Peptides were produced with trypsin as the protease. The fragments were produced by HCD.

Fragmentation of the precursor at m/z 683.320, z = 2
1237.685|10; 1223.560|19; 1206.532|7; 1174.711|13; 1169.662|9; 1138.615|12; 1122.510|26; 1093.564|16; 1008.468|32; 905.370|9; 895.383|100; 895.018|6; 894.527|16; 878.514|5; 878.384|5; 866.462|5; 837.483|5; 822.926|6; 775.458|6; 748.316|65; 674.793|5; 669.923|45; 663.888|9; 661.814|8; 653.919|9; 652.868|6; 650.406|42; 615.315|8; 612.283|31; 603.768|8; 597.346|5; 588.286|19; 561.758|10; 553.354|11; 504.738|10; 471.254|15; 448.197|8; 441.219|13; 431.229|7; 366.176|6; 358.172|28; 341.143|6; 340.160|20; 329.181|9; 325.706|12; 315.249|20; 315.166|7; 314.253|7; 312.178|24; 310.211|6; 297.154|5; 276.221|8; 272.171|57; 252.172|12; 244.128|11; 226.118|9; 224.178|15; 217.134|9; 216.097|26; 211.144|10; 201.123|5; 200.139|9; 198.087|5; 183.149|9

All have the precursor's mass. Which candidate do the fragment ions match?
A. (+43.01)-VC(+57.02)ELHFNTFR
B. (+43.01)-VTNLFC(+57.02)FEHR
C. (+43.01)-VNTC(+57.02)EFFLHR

Answer: B, (+43.01)-VTNLFC(+57.02)FEHR. Matched fragment ions of the b and y series: 2 for A, 15 for B and 6 for C.

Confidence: confident, 99%
Interpreted peaks: {"198.087": "internal TN-H2O", "216.097": "internal TN", "226.118": "b2-H2O", "244.128": "b2", "312.178": "y2", "329.181": "internal TNL", "340.160": "b3-H2O", "341.143": "b3-NH3", "358.172": "b3", "441.219": "y3", "448.197": "y6++", "471.254": "b4", "504.738": "y7++", "561.758": "y8++", "588.286": "y4", "603.768": "y9-NH3++", "612.283": "y9++", "748.316": "y5", "895.383": "y6", "1008.468": "y7", "1122.510": "y8", "1206.532": "y9-NH3", "1223.560": "y9"}